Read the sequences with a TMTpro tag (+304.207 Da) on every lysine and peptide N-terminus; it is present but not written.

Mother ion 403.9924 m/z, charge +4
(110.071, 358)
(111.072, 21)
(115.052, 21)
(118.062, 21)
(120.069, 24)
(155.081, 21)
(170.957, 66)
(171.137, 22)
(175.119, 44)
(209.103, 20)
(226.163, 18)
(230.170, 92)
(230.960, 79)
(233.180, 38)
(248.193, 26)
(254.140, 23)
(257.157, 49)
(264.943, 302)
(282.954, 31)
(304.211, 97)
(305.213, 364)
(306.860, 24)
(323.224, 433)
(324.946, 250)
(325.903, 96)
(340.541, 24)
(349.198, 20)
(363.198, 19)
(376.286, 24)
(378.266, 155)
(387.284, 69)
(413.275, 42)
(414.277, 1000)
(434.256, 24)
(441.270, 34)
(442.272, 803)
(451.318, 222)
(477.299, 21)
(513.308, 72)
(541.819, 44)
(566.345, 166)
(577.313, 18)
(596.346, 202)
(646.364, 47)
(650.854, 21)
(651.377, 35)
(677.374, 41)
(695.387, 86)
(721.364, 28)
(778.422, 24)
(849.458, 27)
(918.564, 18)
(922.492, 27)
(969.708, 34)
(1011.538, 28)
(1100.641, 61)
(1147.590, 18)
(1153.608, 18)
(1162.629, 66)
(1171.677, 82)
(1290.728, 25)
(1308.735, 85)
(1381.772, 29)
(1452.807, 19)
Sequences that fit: {"HARIEARK with an aluminium ion in place of three protons (+23.958 Da) (unlocalised)": "90%"}
From protein: Large ribosomal subunit protein uL29m (Mrpl47, Q8K2Y7); Measured neutral mass: 1611.940 Da
Annotation: 110.07 H immonium, 226.16 y1(2+), 257.16 b2(2+), 304.21 y2(2+), 305.21 cleaved tag, 414.28 a1, 442.27 b1, 451.32 y1, 513.31 b2, 541.82 y6-18(2+), 1100.64 y6, 1162.63 b7, 1171.68 y7

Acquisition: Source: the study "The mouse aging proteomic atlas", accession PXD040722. The sample material stems from Mus musculus. Sample details: strain: C57BL/6J; genotype: wild type; mixed in run: ages 6, 15, 24 and 30 months. Cleaved with trypsin. The instrument in this experiment was Orbitrap Fusion Lumos.